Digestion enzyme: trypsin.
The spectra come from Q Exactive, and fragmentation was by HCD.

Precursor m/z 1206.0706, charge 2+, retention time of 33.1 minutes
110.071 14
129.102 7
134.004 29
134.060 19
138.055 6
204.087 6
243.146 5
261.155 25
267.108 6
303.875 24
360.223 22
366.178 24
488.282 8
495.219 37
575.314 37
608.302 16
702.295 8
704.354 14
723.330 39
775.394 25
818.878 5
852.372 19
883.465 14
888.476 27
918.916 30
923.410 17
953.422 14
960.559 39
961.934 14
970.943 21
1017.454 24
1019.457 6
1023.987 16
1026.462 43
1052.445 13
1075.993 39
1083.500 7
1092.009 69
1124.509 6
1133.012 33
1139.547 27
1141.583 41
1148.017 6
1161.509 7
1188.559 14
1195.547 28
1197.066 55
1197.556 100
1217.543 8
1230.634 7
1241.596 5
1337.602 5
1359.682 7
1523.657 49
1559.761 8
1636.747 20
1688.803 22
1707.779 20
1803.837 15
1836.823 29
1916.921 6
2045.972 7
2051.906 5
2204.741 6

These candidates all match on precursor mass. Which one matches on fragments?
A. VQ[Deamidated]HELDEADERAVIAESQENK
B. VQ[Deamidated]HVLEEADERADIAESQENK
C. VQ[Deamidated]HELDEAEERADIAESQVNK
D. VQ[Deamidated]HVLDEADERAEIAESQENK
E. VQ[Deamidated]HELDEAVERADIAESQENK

Answer: C

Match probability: 98%
Labelled peaks: 261.155 y2, 360.223 y3, 488.282 y4, 575.314 y5, 704.354 y6, 775.394 y7, 888.476 y8, 1230.634 y11, 1359.682 y12, 1559.761 y14, 1688.803 y15, 1803.837 y16, 1916.921 y17, 2045.972 y18, 1092.009 y19++, 366.178 b3, 495.219 b4, 608.302 b5, 723.330 b6, 852.372 b7, 923.410 b8, 1052.445 b9, 1337.602 b11, 1523.657 b13, 1636.747 b14, 818.878 b14++, 1707.779 b15, 1836.823 b16, 918.916 b16++, 2051.906 b18, 1026.462 b18++, 1075.993 b19++, 1133.012 b20++, 129.102 y1-H2O, 243.146 y2-H2O, 1083.500 y19-NH3++, 1148.017 y20-NH3++, 953.422 b17-H2O++, 1017.454 b18-H2O++, 1124.509 b20-NH3++, 1197.066 precursor-H2O++, 1197.556 precursor-NH3++, 267.108 int. Q[Deamidated]H, 110.071 H immonium